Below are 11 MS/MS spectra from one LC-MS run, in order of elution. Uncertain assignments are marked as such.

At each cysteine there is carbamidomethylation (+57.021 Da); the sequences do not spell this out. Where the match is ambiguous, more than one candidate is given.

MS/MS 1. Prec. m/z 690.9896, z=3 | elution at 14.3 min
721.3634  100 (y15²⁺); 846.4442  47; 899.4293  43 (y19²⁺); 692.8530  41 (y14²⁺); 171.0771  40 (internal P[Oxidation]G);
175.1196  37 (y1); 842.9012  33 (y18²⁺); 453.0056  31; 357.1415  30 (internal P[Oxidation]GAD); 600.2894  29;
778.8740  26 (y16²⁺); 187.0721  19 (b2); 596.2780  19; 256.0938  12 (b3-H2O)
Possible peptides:
1. EGSP[Oxidation]GADGP[Oxidation]P[Oxidation]GRDGAAGVKGDR | 0.40
2. other | 0.60
Neutral mass: 2069.947 Da

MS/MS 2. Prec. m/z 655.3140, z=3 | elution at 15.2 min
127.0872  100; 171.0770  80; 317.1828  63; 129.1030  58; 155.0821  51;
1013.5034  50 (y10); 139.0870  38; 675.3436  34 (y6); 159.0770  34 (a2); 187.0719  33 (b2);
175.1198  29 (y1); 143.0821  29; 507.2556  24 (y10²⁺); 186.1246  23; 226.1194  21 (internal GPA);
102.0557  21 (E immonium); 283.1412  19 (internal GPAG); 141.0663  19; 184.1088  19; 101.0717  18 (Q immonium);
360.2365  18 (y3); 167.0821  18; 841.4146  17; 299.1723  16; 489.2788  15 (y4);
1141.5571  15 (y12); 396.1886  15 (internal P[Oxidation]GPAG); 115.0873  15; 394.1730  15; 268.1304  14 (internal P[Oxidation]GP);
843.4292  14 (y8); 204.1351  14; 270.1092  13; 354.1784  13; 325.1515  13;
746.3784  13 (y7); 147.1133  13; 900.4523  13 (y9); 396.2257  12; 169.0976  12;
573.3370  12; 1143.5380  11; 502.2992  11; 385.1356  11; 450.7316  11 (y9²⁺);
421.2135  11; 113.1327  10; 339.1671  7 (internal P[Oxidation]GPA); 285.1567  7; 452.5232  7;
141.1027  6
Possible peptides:
1. GEP[Oxidation]GPAGP[Oxidation]QGAP[Oxidation]GPAGEEGKR | 0.35
2. GEP[Oxidation]GP[Oxidation]AGPQGAP[Oxidation]GPAGEEGKR | 0.35
3. other | 0.30
The fragments leave the site open.
Neutral mass: 1962.920 Da

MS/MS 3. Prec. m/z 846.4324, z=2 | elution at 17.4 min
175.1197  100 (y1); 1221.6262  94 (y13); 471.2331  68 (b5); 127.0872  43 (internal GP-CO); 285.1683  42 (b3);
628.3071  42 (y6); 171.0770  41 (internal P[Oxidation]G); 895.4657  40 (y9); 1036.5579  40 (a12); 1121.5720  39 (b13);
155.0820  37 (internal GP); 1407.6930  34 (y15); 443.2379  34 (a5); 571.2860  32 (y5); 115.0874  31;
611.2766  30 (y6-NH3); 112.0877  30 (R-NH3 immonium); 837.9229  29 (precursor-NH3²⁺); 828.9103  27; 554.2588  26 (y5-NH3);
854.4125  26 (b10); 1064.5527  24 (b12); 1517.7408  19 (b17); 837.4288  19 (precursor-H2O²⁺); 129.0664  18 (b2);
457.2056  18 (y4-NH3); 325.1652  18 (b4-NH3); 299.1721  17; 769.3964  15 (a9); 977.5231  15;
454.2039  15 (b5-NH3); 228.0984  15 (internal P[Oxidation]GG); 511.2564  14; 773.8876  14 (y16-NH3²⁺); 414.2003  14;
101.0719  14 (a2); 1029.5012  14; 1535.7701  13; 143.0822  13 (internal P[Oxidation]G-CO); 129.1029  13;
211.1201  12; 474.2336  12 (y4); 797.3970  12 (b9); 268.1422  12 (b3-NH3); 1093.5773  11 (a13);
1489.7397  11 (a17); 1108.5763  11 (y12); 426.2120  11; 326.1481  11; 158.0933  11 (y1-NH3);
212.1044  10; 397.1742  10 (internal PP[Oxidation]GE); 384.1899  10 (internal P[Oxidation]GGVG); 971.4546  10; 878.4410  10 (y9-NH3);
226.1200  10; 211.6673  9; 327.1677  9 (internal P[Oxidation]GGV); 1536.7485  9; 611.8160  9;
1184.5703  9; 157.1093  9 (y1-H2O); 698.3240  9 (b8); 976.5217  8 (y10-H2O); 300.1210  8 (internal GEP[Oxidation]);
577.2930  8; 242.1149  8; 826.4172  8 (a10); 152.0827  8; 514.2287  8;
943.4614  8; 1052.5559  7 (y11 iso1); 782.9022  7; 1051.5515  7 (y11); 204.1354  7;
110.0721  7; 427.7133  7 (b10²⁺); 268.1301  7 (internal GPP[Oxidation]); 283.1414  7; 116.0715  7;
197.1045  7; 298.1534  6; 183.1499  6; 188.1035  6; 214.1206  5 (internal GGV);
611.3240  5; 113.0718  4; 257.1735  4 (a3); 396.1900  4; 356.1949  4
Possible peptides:
1. GARGEP[Oxidation]GGVGPIGPP[Oxidation]GER | 0.75
2. other | 0.25
Neutral mass: 1690.850 Da

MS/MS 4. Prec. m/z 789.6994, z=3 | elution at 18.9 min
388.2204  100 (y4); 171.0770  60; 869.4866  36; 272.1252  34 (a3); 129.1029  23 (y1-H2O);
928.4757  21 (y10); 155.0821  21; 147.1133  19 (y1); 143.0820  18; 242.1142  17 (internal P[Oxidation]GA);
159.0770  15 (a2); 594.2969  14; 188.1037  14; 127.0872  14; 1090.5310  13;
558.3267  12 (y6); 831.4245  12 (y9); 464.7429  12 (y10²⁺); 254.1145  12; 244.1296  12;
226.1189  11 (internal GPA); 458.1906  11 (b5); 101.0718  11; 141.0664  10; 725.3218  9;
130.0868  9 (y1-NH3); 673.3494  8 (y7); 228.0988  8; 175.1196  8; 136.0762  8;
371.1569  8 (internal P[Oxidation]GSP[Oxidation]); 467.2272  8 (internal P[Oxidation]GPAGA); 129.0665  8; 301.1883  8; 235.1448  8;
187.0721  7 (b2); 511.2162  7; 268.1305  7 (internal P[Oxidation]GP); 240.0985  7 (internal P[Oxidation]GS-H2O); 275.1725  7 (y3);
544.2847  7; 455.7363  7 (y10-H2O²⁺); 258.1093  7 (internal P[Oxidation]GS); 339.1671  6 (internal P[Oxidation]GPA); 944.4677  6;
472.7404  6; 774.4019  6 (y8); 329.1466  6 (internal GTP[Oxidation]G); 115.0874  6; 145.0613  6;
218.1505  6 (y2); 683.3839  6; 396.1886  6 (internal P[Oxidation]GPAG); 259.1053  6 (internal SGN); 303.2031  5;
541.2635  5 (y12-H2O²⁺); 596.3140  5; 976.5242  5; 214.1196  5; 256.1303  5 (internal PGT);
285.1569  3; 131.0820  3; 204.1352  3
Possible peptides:
1. GEP[Oxidation]GTP[Oxidation]GSP[Oxidation]GPAGASGNPGTDGIP[Oxidation]GAK | 0.25
2. GEP[Oxidation]GTP[Oxidation]GSPGPAGASGNP[Oxidation]GTDGIP[Oxidation]GAK | 0.05
3. GEP[Oxidation]GTPGSP[Oxidation]GPAGASGNP[Oxidation]GTDGIP[Oxidation]GAK | 0.05
4. other | 0.65
The fragments leave the site open.
Neutral mass: 2366.076 Da

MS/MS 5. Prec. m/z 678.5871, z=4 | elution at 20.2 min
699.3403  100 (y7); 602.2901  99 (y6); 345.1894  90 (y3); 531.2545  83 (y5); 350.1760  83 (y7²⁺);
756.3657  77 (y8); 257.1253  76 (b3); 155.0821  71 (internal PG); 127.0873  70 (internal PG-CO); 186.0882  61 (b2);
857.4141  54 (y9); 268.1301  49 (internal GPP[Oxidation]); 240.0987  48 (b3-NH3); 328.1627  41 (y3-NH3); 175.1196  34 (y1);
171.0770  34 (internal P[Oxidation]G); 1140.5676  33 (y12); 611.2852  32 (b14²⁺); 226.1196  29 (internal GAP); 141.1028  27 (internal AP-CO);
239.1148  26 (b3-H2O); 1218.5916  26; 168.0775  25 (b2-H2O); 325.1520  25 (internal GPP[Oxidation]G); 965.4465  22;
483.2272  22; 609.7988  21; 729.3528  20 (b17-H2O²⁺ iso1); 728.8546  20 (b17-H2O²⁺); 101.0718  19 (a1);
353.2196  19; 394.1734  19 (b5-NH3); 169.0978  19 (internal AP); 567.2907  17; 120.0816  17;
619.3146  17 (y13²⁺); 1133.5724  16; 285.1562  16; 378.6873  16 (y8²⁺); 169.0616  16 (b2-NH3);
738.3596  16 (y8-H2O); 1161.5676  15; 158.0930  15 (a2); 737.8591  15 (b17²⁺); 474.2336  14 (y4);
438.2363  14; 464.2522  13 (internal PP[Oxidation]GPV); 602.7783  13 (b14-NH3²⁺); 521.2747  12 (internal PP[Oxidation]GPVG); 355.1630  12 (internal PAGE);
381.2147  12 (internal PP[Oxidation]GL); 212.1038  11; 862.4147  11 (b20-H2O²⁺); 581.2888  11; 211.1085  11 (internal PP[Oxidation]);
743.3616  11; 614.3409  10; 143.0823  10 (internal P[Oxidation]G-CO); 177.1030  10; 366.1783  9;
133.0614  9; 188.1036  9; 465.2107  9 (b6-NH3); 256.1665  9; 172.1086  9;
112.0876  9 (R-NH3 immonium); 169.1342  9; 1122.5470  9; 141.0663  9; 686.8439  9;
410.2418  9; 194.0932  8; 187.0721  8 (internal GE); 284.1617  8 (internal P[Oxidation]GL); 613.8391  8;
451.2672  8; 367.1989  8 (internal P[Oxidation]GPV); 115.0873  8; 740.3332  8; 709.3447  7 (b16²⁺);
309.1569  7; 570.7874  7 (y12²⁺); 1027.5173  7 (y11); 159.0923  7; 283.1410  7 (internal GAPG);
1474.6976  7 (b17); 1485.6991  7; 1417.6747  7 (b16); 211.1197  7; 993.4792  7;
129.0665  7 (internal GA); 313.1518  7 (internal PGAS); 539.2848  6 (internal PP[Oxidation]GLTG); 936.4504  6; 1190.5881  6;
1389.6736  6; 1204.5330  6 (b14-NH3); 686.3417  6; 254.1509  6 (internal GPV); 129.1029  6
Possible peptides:
1. QGAPGASGDRGPP[Oxidation]GPVGPP[Oxidation]GLTGPAGEP[Oxidation]GR | 0.60
2. other | 0.40
Neutral mass: 2710.319 Da

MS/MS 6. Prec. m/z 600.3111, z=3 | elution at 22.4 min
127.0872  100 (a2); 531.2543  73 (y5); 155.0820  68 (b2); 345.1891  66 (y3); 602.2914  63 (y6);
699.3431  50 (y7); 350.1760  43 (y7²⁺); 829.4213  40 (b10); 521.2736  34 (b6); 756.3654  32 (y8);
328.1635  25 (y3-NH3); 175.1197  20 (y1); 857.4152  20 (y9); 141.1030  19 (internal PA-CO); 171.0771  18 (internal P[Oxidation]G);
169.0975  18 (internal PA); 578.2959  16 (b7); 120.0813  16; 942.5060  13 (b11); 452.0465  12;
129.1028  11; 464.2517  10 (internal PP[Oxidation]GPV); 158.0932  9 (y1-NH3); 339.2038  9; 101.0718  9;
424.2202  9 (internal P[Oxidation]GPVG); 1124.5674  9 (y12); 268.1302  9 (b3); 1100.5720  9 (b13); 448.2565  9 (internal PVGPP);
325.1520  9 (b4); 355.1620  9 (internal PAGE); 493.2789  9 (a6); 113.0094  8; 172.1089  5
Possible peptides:
1. GPP[Oxidation]GPVGPPGLTGPAGEP[Oxidation]GR | 0.65
2. GP[Oxidation]PGPVGPPGLTGPAGEP[Oxidation]GR | 0.05
3. other | 0.30
The fragments leave the site open.
Neutral mass: 1797.911 Da

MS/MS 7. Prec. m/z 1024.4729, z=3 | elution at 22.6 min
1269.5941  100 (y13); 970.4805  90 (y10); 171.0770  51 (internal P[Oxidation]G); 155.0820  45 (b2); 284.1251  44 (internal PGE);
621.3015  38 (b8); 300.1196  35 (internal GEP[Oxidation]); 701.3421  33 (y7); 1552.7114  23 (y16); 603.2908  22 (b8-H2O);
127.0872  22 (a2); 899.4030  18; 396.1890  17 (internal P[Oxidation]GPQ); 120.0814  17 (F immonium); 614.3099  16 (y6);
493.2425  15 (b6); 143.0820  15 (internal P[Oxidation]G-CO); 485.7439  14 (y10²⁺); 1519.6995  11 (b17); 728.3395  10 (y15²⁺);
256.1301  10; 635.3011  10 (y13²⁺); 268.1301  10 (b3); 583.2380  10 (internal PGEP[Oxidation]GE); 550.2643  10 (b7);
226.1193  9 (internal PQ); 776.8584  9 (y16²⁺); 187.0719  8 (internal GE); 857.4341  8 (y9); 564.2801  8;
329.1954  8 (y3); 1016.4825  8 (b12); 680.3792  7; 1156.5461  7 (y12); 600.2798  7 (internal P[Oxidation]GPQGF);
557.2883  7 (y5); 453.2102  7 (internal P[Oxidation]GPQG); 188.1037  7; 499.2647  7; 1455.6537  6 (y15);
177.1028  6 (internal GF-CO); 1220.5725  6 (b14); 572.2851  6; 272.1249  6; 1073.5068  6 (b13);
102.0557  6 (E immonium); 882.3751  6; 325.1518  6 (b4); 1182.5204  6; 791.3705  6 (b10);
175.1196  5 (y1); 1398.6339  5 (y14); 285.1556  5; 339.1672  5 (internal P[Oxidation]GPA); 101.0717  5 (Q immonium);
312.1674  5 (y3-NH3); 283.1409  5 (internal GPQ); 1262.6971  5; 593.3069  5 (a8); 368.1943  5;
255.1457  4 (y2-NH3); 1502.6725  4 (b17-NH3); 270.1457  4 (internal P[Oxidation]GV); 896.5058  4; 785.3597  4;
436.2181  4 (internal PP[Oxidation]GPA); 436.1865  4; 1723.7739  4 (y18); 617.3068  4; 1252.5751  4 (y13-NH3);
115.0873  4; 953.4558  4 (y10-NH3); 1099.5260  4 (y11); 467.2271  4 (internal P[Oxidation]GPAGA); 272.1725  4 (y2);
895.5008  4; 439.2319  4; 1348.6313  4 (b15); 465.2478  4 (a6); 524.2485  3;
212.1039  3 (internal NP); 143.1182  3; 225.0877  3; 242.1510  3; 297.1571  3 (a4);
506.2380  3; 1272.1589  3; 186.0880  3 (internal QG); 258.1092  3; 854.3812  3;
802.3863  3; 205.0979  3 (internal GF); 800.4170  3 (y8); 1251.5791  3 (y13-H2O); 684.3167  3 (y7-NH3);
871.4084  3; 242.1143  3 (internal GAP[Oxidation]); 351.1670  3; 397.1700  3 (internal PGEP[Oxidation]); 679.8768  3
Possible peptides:
1. GPP[Oxidation]GPAGAP[Oxidation]GPQGFQGNPGEP[Oxidation]GEP[Oxidation]GVSGPMGPR | 0.70
2. other | 0.30
Neutral mass: 3070.397 Da

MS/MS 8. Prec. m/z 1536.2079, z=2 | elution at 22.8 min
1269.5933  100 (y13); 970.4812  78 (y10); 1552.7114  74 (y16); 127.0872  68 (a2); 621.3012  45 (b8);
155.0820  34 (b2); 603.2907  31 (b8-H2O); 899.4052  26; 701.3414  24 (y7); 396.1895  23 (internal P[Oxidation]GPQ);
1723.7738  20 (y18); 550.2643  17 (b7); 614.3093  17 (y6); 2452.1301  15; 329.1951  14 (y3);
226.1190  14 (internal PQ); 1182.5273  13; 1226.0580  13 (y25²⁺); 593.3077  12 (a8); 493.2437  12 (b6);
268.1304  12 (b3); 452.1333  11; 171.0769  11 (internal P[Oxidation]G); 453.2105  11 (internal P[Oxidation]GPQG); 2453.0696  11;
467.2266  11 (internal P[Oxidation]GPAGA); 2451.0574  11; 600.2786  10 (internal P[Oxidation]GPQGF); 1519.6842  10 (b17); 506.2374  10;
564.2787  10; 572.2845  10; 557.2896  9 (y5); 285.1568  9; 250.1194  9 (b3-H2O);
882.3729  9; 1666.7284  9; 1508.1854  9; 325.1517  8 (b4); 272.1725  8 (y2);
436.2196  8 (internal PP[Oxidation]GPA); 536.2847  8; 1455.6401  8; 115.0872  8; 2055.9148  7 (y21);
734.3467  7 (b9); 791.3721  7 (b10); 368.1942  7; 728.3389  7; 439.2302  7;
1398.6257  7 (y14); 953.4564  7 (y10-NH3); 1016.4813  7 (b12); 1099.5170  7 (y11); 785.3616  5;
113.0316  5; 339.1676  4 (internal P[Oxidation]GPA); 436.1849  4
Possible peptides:
1. GPP[Oxidation]GPAGAP[Oxidation]GPQGFQGNPGEP[Oxidation]GEP[Oxidation]GVSGPMGPR | 0.70
2. other | 0.30
Neutral mass: 3070.401 Da

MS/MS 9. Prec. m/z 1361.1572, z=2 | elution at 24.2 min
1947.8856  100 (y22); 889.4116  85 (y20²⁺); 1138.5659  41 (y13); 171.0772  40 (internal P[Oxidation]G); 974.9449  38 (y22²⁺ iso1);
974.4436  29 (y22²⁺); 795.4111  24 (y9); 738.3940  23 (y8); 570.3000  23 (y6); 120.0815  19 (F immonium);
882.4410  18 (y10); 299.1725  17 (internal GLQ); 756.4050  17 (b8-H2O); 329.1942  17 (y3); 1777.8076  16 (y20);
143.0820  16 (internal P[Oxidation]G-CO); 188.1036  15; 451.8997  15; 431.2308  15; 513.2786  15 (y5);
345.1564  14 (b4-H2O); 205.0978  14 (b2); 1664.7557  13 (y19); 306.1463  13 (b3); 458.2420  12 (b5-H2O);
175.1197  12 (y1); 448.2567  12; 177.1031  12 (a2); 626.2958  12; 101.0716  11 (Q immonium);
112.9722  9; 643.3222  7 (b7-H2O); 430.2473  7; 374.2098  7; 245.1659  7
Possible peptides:
1. GFTGLQGLP[Oxidation]GP[Oxidation]P[Oxidation]GPSGDQGASGPAGPSGPR | 0.30
2. GFTGLQGLP[Oxidation]GPP[Oxidation]GP[Oxidation]SGDQGASGPAGPSGPR | 0.05
3. other | 0.65
The fragments leave the site open.
Neutral mass: 2720.300 Da

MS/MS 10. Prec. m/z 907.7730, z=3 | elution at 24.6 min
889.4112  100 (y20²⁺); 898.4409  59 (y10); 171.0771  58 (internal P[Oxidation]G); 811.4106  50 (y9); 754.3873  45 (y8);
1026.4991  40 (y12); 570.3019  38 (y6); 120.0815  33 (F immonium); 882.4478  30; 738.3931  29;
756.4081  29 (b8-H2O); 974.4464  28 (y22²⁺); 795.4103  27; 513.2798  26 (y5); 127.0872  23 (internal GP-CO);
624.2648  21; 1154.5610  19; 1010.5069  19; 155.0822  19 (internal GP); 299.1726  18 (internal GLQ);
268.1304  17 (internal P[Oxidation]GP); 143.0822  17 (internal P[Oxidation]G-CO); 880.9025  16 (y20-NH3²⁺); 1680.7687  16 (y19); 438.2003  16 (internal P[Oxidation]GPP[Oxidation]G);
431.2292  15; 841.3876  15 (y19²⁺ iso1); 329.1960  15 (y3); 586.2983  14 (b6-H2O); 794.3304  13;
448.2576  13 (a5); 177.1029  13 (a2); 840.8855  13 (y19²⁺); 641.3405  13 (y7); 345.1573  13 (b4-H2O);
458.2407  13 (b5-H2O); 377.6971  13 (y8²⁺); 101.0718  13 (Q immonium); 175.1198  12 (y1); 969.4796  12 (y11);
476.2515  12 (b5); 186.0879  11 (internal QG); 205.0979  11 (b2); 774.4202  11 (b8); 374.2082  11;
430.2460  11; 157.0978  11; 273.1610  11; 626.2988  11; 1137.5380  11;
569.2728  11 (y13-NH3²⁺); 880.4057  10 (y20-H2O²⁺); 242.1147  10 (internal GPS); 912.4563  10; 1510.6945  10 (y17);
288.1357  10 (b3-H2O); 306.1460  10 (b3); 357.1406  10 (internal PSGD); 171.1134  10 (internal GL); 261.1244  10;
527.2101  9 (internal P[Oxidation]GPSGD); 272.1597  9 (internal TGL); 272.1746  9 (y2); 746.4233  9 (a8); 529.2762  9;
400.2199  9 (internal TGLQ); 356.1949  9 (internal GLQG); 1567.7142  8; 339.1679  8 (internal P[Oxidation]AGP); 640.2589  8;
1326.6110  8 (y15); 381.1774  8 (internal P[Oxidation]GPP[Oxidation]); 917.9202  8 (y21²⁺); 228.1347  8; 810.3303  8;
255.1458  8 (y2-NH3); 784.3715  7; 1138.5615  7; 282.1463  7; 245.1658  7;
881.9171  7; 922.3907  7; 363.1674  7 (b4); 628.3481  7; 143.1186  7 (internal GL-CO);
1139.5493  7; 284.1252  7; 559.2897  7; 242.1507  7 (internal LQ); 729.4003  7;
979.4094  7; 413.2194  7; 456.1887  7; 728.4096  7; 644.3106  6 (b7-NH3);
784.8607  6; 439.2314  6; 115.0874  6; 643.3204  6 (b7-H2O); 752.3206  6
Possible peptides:
1. GFTGLQGLP[Oxidation]GPP[Oxidation]GPSGDQGASGP[Oxidation]AGPSGPR | 0.75
2. other | 0.25
Neutral mass: 2720.297 Da

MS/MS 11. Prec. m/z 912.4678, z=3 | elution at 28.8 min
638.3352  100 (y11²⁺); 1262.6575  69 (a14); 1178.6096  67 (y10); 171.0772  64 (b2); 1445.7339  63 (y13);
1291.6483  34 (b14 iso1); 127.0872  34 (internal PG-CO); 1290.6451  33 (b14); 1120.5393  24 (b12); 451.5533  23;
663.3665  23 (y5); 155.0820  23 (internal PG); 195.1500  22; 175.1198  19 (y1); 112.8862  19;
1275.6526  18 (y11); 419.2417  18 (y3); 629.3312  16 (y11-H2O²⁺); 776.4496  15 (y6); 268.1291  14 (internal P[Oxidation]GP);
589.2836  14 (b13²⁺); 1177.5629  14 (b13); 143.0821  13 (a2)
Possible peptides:
1. GP[Oxidation]P[Oxidation]GRP[Oxidation]GLPGADGLP[Oxidation]GPP[Oxidation]GTMLMLPFR | 0.20
2. GPP[Oxidation]GRP[Oxidation]GLP[Oxidation]GADGLP[Oxidation]GPPGTM[Oxidation]LMLPFR | 0.15
3. other | 0.65
The fragments leave the site open.
Neutral mass: 2734.382 Da

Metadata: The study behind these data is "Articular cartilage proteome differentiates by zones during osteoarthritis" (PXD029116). Sample: Homo sapiens. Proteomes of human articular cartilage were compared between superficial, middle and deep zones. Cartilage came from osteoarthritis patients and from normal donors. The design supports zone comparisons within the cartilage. Conditions of this sample: material: articular cartilage; extract: middle zone. The digest was prepared with trypsin. Acquisition was done on Q Exactive.